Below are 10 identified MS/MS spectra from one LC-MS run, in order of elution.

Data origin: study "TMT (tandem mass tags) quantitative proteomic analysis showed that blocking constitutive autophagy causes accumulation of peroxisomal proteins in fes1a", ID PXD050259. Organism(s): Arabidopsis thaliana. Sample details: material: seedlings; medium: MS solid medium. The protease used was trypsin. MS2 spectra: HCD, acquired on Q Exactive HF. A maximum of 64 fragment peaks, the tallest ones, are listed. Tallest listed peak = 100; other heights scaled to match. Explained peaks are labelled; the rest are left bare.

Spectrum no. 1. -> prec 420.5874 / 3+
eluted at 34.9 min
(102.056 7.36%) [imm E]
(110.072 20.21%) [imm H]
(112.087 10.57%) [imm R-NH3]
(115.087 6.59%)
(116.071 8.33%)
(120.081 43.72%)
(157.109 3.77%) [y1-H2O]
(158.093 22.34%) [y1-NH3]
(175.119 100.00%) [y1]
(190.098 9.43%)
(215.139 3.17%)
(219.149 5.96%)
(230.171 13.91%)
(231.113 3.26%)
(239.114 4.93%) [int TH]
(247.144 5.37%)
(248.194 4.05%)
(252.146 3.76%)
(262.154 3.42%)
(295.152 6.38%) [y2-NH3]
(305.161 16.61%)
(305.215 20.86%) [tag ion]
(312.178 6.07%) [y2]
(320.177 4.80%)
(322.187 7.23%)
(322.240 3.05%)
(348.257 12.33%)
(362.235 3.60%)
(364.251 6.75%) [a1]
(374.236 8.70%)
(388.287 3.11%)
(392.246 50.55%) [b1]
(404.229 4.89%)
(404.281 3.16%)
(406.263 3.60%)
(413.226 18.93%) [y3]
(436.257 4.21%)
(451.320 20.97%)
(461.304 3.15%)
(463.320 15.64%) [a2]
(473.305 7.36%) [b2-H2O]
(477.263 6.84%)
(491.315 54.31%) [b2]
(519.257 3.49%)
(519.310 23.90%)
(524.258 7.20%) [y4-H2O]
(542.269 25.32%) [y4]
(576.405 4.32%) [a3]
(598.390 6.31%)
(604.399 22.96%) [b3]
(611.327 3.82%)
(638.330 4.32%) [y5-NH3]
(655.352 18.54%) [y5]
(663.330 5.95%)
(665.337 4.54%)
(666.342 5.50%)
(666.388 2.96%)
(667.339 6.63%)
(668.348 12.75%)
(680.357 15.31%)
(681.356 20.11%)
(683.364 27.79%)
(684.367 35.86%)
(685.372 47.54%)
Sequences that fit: {"(tmtpro)-SVLLETHR isolated at M+1": "firm"}
Molecular formula: C49[13C]7H96N14[15N]2O16
Backbone bonds with an ion: 7 of 7
Protein's organism: Arabidopsis thaliana

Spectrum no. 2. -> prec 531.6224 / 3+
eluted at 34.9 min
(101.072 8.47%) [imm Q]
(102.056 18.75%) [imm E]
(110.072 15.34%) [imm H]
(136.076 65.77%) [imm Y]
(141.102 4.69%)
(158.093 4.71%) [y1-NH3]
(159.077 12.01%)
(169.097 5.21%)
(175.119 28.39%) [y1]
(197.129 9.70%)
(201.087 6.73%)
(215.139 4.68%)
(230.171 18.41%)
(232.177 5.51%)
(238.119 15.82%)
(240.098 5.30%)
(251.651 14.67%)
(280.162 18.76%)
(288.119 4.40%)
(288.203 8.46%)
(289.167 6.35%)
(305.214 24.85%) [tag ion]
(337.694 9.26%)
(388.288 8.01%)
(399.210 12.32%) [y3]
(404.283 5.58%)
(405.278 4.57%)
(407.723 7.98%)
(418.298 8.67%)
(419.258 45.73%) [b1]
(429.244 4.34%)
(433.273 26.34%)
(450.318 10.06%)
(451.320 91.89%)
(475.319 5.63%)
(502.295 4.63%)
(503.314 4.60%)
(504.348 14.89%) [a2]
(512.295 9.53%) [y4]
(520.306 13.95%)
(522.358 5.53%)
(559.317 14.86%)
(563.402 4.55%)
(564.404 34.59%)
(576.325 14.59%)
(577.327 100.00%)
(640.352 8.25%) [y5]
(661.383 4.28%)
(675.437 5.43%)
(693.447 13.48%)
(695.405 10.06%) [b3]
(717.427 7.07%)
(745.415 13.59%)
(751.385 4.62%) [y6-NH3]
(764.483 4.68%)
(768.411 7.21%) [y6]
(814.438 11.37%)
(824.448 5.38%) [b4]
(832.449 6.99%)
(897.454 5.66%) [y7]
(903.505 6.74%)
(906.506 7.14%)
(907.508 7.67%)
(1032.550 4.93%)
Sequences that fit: {"(tmtpro)-NLYEQQLSHR isolated at M+1": "firm"}
Molecular formula: C63[13C]7H111N19[15N]2O21
Backbone bonds with an ion: 7 of 9

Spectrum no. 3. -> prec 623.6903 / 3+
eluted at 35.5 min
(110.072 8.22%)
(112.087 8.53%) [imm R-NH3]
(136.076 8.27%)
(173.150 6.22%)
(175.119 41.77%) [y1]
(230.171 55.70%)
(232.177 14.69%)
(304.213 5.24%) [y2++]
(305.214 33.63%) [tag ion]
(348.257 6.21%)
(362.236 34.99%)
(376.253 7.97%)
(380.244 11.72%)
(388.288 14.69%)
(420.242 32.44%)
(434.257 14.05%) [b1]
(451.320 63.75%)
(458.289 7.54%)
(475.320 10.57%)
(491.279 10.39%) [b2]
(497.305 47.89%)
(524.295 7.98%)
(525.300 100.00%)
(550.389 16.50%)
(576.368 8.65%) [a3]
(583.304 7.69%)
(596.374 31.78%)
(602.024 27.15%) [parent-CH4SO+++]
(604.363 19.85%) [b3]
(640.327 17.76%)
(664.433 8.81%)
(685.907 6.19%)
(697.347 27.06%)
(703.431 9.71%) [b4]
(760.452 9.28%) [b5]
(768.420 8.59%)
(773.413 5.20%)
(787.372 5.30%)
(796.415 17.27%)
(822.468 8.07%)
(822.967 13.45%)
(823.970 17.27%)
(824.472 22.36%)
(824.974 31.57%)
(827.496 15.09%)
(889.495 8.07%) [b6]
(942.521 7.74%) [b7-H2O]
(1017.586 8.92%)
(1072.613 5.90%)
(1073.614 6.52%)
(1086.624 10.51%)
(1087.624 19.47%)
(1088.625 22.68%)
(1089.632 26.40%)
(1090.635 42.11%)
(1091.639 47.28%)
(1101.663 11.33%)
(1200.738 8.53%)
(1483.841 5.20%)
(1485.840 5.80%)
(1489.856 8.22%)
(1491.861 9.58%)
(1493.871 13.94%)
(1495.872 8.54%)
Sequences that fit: {"(tmtpro)-EGIVGEAGPM(ox)K(tmtpro)R isolated at M+1": "good"}
Molecular formula: C68[13C]14H140N18[15N]4O24S
Backbone bonds with an ion: 8 of 11

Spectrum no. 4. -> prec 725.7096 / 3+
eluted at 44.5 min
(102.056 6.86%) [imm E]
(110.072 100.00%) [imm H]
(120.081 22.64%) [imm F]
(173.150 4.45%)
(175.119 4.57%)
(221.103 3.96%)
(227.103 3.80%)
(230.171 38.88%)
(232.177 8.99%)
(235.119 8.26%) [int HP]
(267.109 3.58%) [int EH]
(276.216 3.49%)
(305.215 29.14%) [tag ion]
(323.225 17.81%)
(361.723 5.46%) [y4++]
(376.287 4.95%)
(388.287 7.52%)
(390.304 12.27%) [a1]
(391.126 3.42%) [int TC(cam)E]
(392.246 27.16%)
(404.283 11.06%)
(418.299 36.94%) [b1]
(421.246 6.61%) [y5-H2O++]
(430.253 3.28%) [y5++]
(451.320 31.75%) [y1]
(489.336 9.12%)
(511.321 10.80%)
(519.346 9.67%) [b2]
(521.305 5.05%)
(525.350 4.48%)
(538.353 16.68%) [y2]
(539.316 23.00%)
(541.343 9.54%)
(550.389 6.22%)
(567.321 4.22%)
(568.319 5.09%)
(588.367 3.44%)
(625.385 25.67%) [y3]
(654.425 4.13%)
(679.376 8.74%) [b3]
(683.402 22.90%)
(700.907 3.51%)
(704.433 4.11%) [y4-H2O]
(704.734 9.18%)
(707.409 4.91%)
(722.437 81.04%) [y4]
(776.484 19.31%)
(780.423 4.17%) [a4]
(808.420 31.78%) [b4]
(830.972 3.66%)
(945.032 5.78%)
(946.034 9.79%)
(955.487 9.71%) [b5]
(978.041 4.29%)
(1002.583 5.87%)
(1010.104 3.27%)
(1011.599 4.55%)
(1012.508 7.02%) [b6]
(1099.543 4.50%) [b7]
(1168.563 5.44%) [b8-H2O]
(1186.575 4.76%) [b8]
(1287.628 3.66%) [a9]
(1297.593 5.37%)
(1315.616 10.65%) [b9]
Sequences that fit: {"(tmtpro)-ITC(cam)EFGSSEHPSSK(tmtpro) isolated at M+1": "firm"}
Molecular formula: C81[13C]14H150N20[15N]4O31S
Backbone bonds with an ion: 13 of 13

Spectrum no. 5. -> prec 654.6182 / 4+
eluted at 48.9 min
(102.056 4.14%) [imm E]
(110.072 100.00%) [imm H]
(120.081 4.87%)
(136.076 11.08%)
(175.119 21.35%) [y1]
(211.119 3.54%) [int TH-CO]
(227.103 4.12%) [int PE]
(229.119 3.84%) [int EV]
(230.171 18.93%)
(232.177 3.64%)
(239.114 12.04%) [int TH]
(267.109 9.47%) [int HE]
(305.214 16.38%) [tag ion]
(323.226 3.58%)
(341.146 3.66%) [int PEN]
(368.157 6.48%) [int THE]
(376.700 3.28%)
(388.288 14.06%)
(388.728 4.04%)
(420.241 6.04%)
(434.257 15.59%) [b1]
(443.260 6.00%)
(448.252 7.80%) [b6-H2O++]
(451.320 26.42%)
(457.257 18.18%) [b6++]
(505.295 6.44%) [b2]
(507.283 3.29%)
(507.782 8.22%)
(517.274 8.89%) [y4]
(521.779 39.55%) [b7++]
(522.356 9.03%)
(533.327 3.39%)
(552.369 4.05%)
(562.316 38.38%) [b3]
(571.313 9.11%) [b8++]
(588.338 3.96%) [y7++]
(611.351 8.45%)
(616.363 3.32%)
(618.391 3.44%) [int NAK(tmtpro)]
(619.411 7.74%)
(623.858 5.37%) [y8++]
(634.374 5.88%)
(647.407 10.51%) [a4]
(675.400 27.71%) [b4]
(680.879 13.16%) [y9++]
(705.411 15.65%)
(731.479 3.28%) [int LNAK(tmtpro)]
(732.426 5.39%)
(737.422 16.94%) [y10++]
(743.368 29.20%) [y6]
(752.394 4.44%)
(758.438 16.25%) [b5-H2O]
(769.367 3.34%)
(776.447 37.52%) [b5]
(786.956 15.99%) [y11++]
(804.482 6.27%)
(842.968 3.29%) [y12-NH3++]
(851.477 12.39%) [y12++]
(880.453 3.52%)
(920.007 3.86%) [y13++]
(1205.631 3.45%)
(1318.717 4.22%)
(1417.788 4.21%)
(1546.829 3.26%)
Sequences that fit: {"(tmtpro)-EAGITHEVLNAK(tmtpro)PENVER isolated at M+1": "firm"}
Molecular formula: C101[13C]14H190N28[15N]4O36
Backbone bonds with an ion: 14 of 17

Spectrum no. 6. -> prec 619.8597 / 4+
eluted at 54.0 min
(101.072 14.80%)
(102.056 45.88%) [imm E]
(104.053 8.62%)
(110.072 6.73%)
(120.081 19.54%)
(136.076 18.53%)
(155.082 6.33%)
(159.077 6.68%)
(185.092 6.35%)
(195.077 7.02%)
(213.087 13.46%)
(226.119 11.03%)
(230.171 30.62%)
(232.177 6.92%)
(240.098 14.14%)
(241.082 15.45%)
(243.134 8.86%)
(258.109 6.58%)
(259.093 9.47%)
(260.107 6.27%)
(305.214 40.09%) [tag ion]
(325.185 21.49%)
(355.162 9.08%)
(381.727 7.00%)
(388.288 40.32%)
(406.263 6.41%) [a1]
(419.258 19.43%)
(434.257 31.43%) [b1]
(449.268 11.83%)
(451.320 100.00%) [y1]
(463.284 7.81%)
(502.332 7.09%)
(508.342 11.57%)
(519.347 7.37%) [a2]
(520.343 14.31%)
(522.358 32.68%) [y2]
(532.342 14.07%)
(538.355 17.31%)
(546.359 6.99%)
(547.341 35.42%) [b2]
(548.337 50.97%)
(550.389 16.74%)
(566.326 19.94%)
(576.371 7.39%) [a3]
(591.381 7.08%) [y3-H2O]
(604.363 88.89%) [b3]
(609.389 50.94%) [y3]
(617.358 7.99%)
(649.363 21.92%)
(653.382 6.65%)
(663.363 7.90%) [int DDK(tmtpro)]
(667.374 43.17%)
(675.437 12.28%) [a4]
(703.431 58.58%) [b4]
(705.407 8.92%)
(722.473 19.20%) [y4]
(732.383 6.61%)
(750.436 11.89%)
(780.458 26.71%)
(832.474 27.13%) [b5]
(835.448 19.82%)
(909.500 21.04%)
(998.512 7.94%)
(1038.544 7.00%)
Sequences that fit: {"(tmtpro)-ELGVETDDK(tmtpro)SALSAK(tmtpro) isolated at M+1": "firm"}
Molecular formula: C89[13C]21H186N20[15N]6O36
Backbone bonds with an ion: 9 of 14

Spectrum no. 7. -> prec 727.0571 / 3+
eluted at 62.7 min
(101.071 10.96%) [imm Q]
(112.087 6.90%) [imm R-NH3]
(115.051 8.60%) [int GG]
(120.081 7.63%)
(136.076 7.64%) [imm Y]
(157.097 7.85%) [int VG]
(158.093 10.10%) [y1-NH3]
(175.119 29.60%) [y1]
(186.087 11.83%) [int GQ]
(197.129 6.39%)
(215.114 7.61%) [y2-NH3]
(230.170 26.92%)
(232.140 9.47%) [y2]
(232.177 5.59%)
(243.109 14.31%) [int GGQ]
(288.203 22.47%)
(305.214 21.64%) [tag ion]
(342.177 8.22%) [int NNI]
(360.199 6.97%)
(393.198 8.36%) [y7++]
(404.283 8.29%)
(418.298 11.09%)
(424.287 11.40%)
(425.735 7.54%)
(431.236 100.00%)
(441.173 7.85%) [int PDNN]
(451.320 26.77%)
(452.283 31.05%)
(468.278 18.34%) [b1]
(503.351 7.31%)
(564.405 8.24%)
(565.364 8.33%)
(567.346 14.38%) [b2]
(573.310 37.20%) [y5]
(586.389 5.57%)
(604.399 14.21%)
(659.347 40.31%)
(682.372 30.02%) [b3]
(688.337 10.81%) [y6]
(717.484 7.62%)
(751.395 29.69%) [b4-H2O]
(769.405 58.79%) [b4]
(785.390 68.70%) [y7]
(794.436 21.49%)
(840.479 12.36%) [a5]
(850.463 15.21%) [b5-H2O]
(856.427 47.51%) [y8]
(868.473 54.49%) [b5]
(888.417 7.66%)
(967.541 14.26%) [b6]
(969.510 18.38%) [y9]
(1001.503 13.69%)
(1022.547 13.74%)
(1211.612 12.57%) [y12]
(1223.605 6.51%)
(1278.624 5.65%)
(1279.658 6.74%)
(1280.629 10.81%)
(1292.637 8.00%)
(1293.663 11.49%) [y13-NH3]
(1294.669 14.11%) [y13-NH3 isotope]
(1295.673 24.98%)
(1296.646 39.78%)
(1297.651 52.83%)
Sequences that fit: {"(tmtpro)-YVDSVVGGQIAPDNNIGR isolated at M+1": "firm"}
Molecular formula: C88[13C]7H153N25[15N]2O31
Backbone bonds with an ion: 13 of 17

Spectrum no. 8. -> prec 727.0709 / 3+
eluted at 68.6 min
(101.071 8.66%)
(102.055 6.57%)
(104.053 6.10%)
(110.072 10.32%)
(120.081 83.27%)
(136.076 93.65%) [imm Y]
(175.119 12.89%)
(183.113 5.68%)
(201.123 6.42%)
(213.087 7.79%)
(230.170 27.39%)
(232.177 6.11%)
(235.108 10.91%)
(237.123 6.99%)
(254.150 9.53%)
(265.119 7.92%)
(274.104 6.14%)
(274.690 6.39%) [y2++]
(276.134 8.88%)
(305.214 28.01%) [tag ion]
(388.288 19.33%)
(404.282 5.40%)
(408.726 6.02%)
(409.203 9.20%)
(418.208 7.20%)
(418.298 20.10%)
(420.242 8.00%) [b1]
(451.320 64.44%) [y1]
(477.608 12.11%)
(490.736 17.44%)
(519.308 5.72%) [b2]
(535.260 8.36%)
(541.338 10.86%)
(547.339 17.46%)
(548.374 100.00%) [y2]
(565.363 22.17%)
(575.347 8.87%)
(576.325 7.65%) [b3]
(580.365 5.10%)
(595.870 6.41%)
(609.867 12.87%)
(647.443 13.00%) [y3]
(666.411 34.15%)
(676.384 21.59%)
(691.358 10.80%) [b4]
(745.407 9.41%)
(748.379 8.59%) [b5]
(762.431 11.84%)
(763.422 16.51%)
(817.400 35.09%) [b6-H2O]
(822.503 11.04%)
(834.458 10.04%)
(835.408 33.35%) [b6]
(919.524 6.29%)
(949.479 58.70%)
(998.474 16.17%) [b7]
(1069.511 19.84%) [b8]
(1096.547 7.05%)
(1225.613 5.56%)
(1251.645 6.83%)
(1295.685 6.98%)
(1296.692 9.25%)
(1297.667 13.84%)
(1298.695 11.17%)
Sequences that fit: {"(tmtpro)-DVGDGSYAVTYVVPK(tmtpro) isolated at M+1": "firm"}
Molecular formula: C87[13C]14H158N18[15N]4O30
Backbone bonds with an ion: 11 of 14

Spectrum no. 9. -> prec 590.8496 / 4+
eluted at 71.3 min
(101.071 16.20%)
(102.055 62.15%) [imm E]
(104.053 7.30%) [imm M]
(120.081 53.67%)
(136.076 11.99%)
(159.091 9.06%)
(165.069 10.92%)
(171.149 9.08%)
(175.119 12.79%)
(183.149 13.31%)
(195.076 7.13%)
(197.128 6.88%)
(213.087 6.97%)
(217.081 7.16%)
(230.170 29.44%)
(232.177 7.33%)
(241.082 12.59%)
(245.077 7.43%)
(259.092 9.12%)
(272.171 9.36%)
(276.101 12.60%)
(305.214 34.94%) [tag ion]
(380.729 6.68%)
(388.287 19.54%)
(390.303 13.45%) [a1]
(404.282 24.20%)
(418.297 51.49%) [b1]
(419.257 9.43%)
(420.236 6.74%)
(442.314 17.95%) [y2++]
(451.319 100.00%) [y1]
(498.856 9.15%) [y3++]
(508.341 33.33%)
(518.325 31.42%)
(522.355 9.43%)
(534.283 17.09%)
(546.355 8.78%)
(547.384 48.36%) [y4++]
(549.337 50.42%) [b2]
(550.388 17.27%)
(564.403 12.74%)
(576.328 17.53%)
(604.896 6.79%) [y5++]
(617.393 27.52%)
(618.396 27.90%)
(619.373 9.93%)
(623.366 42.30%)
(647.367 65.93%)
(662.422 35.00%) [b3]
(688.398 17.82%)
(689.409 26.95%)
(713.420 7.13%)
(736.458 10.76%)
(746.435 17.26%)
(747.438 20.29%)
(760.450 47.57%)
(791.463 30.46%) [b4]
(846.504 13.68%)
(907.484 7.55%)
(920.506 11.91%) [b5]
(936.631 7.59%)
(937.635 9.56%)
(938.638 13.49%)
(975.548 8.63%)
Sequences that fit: {"(tmtpro)-IMLEEETDPLK(tmtpro)K(tmtpro) isolated at M+2": "firm"}
Molecular formula: C87[13C]21H183N17[15N]6O31S
Backbone bonds with an ion: 10 of 11

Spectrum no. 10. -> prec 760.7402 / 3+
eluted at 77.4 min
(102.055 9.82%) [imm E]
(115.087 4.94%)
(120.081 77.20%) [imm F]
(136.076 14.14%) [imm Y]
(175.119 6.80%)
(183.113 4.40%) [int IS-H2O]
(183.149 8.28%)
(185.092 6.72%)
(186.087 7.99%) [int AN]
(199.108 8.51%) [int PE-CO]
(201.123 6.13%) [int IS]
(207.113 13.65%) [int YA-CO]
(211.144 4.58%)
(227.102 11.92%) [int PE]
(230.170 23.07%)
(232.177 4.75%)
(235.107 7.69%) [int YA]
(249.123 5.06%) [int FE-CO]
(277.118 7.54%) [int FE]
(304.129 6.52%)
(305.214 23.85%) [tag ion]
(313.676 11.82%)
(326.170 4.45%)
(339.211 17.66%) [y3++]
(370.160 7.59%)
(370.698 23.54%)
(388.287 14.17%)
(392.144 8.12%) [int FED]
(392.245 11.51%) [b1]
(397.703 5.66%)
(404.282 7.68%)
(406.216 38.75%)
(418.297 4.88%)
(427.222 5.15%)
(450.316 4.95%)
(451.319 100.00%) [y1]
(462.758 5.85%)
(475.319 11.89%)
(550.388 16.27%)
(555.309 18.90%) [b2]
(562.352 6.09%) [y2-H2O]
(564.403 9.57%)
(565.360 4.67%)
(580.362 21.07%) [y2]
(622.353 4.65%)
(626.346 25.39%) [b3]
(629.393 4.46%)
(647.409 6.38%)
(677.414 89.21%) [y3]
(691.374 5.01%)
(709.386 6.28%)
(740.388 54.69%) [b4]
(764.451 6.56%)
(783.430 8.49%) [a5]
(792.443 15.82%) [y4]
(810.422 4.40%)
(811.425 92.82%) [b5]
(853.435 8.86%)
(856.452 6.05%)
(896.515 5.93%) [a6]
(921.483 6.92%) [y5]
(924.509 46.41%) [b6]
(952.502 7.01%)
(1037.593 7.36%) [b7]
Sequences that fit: {"(tmtpro)-SYANALISSFEDPEK(tmtpro) isolated at M+1": "firm"}
Molecular formula: C90[13C]14H161N19[15N]4O33
Backbone bonds with an ion: 12 of 14